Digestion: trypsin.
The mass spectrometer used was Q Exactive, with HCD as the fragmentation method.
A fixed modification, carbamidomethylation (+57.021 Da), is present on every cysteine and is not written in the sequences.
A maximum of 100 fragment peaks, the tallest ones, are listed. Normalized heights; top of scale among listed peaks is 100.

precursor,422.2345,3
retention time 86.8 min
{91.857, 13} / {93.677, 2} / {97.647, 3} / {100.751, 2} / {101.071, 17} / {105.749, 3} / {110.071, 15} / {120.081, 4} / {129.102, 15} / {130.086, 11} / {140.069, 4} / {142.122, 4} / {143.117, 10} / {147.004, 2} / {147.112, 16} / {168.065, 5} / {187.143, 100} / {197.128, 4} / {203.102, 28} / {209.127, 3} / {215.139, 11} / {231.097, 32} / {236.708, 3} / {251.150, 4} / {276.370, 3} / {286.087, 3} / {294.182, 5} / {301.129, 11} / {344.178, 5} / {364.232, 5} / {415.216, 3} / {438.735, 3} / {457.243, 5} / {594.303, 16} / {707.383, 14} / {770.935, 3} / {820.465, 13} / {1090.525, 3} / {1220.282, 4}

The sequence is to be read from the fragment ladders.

The precursor ion at m/z 422.2345 carries charge 3+, so its neutral mass is 1263.682 Da.

From the C-terminus, the y series, with water plus one proton (19.018) as its origin:
y1 147.112: +128.094 = K
y2 294.182: +147.070 = F
y3 457.243: +163.061 = Y
y4 594.303: +137.060 = H
y5 707.383: +113.080 = L/I
y6 820.465: +113.082 = L/I
From the final y ion to the whole peptide (MH+): 444.22 = residues not identified by this step

Partial sequence: <444.22>LLHYFK. I and L are not distinguished.

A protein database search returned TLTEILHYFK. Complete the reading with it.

The gap of 444.22 is TLTE, calculated 444.222.
The peptide's calculated mass is 1263.686 Da.

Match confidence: 0.99
Peak assignments: y1+ (147.11); y2+ (294.18); y3+ (457.24); y4+ (594.30); y5+ (707.38); y6+ (820.47); b2+ (215.14); y1-H2O+ (129.10); y1-NH3+ (130.09); b2-H2O+ (197.13); a2+ (187.14); int(TE-CO) (203.10); int(TE) (231.10); int(LH) (251.15); int(HY) (301.13); int(LTE) (344.18); int(ILH) (364.23); immonium H (110.07); immonium F (120.08)